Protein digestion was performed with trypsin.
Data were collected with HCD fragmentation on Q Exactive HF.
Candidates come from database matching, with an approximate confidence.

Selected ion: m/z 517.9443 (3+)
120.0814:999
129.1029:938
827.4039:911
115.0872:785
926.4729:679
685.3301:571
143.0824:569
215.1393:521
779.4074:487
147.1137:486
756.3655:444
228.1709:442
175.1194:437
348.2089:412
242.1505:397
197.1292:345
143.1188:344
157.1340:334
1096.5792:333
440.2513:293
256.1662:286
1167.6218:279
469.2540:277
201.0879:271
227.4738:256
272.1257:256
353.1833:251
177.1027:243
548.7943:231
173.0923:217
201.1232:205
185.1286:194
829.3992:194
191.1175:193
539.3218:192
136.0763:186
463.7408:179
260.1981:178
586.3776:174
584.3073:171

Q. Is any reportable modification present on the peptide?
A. The answer is no.

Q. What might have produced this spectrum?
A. {"AAELAGLFNENFKK": "almost certain, 99%"}

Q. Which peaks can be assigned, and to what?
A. y1 147.1137, y6 779.4074, y7 926.4729, y7++ 463.7408, y9 1096.5792, y9++ 548.7943, y10 1167.6218, y10++ 584.3073, b2 143.0824, b3 272.1257, y1-H2O 129.1029, a2 115.0872, int(LAG) 242.1505, imm. F 120.0814

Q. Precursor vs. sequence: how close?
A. m/z (calc) = 517.9437; error = +1.1 ppm.

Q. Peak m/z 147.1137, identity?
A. The peak at m/z 147.1137 is assigned to y1, which represents the last residue (K), charge 1+.